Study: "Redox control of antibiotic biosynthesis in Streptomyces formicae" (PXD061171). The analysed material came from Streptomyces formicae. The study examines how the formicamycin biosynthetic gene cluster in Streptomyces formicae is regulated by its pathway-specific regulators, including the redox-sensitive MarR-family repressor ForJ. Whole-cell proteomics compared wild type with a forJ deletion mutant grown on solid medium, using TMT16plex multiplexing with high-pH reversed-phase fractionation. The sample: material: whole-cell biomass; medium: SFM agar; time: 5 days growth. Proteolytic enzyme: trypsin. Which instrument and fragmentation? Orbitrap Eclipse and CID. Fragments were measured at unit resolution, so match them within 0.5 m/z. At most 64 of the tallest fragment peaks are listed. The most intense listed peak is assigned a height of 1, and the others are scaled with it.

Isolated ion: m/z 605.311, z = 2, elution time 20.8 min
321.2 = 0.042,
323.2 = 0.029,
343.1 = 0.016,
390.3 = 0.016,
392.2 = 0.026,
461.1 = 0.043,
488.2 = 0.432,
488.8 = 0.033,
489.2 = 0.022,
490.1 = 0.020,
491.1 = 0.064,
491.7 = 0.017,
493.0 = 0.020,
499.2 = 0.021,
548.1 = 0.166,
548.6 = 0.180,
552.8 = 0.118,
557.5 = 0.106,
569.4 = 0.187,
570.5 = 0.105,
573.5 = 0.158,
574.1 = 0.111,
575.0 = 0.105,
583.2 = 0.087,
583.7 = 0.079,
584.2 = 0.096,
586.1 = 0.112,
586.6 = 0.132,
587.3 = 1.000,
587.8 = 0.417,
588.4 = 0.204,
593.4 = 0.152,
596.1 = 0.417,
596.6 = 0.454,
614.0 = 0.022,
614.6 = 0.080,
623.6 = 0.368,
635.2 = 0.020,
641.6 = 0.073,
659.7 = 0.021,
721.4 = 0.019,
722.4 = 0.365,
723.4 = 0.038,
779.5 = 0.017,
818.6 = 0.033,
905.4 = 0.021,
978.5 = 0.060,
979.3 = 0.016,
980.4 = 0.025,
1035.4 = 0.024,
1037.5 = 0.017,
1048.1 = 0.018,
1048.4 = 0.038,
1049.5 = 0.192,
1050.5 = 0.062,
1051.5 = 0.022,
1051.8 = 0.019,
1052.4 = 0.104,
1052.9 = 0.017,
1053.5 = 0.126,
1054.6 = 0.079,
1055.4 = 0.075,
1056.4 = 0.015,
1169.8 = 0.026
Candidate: [TMTpro]-SSQDGAQGR, 95%
Intensity explained: 21%; Cleavages seen: 5 of 8; Source protein: non-specific serine/threonine protein kinase (KY5_4129c, A0A291QCC8); Taxon: Streptomyces formicae
Peak identities:
ion	m/z
precursor-H2O²⁺	596.6
y5	488.2
b4	722.4
b7	978.5
b2-H2O	461.1
b4 iso1	723.4
y8	818.6
b1	392.2
b8	1035.4
b5	779.5